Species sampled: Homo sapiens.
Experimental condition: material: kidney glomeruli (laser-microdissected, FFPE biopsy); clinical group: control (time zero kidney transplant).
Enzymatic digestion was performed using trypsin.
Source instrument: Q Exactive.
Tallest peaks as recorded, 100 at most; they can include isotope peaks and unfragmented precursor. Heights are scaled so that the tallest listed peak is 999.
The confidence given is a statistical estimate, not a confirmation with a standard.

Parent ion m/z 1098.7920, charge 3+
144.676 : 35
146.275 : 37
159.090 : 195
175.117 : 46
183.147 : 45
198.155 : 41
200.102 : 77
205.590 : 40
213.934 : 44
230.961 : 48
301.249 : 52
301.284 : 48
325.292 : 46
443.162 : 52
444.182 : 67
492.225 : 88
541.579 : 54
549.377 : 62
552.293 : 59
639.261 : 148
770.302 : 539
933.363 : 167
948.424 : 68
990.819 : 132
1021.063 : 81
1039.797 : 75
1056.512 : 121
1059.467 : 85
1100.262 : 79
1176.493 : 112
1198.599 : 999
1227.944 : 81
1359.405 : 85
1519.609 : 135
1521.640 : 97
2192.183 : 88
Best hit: AQQYYFDAAEAEAWMSEQELYMM[+15.9949]SEEK, 0.60 or other, 0.40
Neutral mass: 3293.354 Da
Explained peaks: 492.225 (y4), 639.261 (y5), 770.302 (y6), 933.363 (y7), 1519.609 (y12), 200.102 (b2), 159.090 (imm. W)